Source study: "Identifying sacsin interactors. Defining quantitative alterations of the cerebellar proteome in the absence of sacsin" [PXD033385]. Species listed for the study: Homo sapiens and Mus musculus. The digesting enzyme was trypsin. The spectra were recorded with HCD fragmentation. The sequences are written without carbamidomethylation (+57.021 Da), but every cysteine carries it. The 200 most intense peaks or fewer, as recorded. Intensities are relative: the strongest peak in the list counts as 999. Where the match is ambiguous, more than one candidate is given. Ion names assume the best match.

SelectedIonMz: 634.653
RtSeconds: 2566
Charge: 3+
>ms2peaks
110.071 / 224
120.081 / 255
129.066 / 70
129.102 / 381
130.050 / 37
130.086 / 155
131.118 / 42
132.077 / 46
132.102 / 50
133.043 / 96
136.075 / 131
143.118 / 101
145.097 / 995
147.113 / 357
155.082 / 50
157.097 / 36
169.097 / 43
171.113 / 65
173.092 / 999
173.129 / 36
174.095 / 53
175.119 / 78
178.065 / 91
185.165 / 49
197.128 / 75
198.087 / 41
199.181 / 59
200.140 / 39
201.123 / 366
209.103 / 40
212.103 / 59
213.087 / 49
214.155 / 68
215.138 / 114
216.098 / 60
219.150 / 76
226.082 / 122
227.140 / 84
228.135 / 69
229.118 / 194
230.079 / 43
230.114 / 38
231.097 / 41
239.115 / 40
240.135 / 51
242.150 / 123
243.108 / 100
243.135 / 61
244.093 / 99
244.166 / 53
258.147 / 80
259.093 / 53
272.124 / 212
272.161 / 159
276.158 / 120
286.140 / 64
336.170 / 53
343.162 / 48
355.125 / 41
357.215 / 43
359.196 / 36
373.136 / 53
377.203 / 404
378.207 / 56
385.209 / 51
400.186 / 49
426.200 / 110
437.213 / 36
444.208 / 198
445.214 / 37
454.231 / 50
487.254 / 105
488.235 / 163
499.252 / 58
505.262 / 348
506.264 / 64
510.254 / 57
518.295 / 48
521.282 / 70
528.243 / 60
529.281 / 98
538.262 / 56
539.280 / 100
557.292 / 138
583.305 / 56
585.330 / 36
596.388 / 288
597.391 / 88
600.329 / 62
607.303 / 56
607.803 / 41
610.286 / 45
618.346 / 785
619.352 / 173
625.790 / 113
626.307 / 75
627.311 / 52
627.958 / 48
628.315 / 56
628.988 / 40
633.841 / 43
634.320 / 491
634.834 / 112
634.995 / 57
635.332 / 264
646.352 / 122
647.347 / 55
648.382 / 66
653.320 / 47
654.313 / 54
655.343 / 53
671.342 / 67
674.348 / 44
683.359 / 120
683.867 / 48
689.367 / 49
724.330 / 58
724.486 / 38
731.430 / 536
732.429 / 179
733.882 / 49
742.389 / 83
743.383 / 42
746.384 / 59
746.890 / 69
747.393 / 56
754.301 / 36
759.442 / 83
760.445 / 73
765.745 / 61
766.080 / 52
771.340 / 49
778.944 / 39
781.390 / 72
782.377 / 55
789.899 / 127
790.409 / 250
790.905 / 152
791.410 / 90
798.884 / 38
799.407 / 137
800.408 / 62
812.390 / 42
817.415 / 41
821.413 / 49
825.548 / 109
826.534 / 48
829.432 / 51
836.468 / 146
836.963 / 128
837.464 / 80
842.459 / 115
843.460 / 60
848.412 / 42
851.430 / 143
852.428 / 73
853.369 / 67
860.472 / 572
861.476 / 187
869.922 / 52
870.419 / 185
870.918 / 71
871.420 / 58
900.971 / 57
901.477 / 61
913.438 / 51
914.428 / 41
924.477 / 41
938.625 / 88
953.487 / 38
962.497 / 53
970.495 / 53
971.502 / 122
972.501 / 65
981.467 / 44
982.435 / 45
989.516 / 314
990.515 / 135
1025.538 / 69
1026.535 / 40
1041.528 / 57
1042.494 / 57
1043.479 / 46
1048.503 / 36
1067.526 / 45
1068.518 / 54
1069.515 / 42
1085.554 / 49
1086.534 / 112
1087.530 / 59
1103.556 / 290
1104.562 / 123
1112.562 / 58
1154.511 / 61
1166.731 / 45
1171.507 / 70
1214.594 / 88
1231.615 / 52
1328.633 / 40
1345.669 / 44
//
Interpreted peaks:
ion	m/z
y1+ +K	147.113
y2+ +E	276.158
y3+ +T	377.203
y4+ +Q	505.262
y5+ +L	618.346
y6+ +I	731.430
y7+ +E	860.472
y8+ +E	989.516
y9+ +N	1103.556
y10+ +Q	1231.615
y11+ +N	1345.669
b2+ +TA	173.092
b3+ +V	272.161
b5+ +GD	444.208
b6+ +L	557.292
b7+ +N	671.342
b9+ +QN	913.438
b10+ +E	1042.494
b11+ +E	1171.507
y1-H2O+	129.102
y1-NH3+	130.086
y2-H2O+	258.147
y3-H2O+	359.196
y4-H2O+	487.254
y4-NH3+	488.235
y5-H2O+	600.329
y6-H2O++	357.215
y7-H2O+	842.459
y8-H2O+	971.502
y9-H2O+	1085.554
y9-NH3+	1086.534
y10-NH3+	1214.594
y10-H2O++	607.303
y11-NH3+	1328.633
b2-H2O+	155.082
b5-H2O+	426.200
b6-H2O+	539.280
b7-H2O+	653.320
b7-NH3+	654.313
b8-H2O+	781.390
b8-NH3+	782.377
b11-NH3+	1154.511
a2+	145.097
a3+	244.166
internal AV-CO	143.118
internal VG	157.097
internal AV	171.113
internal LN-CO	200.140
internal DL-CO	201.123
internal QT-H2O	212.103
internal TE-H2O	213.087
internal LQ-CO	214.155
internal EI-CO	215.138
internal NE-CO	216.098
internal NE-H2O	226.082
internal LN	228.135
internal DL	229.118
internal QT	230.114
internal TE	231.097
internal LQ	242.150
internal NQ	243.108
internal EI	243.135
internal NE	244.093
internal EE	259.093
internal VGD	272.124
internal GDL	286.140
internal DLN	343.162
internal NEE-H2O	355.125
internal NEE	373.136
internal VGDL	385.209
b2+ M+1	174.095
y3+ M+1	378.207
b5+ M+1	445.214
y4+ M+1	506.264
y10-H2O++ M+1	607.803
y5+ M+1	619.352
y6+ M+1	732.429
y7-H2O+ M+1	843.460
y7+ M+1	861.476
y8-H2O+ M+1	972.501
y8+ M+1	990.515
y9-NH3+ M+1	1087.530
y9+ M+1	1104.562
Putative peptide: TAVGDLNQNEEILQTEK (99%)
Modified residues: none
Molecular formula: C79H132N22O32
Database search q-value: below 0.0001
Precursor neutral mass: 1900.937 Da
Stretches of unproven order: T1-A2, G4-D5